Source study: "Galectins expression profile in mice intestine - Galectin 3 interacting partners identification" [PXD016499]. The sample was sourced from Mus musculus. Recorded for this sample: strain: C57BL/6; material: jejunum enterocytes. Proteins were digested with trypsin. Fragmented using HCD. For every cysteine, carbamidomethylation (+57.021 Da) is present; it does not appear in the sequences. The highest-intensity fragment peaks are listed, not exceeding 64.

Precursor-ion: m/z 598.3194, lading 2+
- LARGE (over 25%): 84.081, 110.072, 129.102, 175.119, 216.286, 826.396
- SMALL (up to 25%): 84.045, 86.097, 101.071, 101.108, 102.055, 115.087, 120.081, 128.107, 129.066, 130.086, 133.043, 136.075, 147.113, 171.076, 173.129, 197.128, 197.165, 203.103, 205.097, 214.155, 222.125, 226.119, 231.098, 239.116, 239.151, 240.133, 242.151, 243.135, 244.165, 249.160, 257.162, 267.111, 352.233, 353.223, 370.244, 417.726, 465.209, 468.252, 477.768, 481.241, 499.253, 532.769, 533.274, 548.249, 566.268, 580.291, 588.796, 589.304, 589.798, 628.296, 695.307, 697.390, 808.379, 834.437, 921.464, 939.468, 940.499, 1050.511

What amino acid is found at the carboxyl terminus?
Leucine or isoleucine, written L/I.

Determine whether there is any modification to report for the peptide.
No reportable modification.

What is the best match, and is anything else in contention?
{"KQLPTEHTEL": "99%"}

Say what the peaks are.
84.081	K-NH3 immonium
110.072	H immonium
826.396	y7+
370.244	b3+
86.097	L/I immonium
240.133	b2-NH3+
808.379	y7-H2O+
239.151	b2-H2O+
939.468	y8+
589.798	precursor-NH3++
589.304	precursor-H2O++
468.252	b8++
499.253	y4+
101.071	Q immonium
84.045	E-H2O immonium
257.162	b2+
243.135	y2-H2O+
102.055	E immonium
352.233	b3-H2O+
921.464	y8-H2O+
353.223	b3-NH3+
481.241	y4-H2O+
533.274	b9++ 13C
417.726	b7++
628.296	y5+
834.437	b7+
101.108	a1+
465.209	int(PTEH)
532.769	b9++
697.390	b6+
1050.511	y9-NH3+

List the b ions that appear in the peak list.
b2, b3, b6, b7, b8 and b9.